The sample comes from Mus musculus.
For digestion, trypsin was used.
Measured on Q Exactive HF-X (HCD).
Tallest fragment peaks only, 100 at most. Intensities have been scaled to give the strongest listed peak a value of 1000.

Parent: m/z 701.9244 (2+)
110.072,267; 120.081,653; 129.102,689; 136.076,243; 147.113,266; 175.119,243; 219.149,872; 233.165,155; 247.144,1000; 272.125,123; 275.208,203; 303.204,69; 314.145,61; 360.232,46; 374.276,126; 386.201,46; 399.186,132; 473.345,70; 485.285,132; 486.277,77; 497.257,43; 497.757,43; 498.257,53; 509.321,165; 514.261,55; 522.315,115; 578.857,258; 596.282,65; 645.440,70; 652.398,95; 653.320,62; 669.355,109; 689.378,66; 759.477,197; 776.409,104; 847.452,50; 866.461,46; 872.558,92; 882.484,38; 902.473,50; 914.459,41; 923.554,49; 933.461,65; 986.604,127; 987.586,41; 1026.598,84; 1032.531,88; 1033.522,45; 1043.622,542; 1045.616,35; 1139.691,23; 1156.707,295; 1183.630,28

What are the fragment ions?
147.113,y1
275.208,y2
374.276,y3
473.345,y4
759.477,y7
872.558,y8
986.604,y9
1043.622,y10
522.315,y10++
1156.707,y11
578.857,y11++
652.398,y12++
247.144,b2
360.232,b3
129.102,y1-H2O
1026.598,y10-NH3
219.149,a2
386.201,internal-NTAV
120.081,immonium F

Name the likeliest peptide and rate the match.
VFIGNLNTAVVKK
Confidence: very strong, 99%

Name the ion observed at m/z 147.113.
m/z 147.113 is assigned as y1, that is, the last residue (K), charge 1+.

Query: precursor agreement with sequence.
We calculate m/z 701.9245, so the error is -0.1 ppm.

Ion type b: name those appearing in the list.
b2 and b3.